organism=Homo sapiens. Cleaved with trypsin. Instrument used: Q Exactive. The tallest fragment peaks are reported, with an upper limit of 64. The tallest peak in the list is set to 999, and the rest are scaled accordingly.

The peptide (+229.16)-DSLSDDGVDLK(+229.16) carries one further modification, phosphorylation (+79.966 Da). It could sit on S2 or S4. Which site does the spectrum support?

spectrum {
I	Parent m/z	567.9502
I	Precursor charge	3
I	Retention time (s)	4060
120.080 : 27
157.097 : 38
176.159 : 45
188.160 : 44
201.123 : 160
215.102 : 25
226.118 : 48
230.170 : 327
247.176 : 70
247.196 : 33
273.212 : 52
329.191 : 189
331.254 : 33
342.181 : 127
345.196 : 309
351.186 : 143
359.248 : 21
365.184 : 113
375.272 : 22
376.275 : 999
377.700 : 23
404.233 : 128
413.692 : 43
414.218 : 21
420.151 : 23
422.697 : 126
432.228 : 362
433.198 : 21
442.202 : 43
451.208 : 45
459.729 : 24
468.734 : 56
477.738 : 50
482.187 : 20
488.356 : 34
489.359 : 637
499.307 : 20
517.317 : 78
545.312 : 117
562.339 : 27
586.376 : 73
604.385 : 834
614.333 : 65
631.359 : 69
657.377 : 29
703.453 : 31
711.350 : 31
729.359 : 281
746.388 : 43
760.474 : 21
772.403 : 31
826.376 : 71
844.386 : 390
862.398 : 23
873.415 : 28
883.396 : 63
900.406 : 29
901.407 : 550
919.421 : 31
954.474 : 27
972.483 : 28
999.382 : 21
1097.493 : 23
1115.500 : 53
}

Modification site S4, peptide (+229.16)-DSLS(+79.97)DDGVDLK(+229.16). S4 accounts for b2 at 432.228 and b3 at 545.312, which S2 cannot do.

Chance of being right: 0.99
Fragment ions:
internal-GV: 157.097
internal-SL: 201.123
internal-VD: 215.102
intact tag: 230.170
b1: 345.196
y1-NH3: 359.248
y1: 376.275
a2: 404.233
b2-H2O: 414.218
b2: 432.228
y2: 489.359
a3: 517.317
b3: 545.312
y3-H2O: 586.376
y3: 604.385
b4-H3PO4: 614.333
y4: 703.453
b5-H3PO4: 729.359
y5: 760.474
b6-H3PO4: 844.386
b7-H3PO4: 901.407
b7: 999.382
b9-H3PO4: 1115.500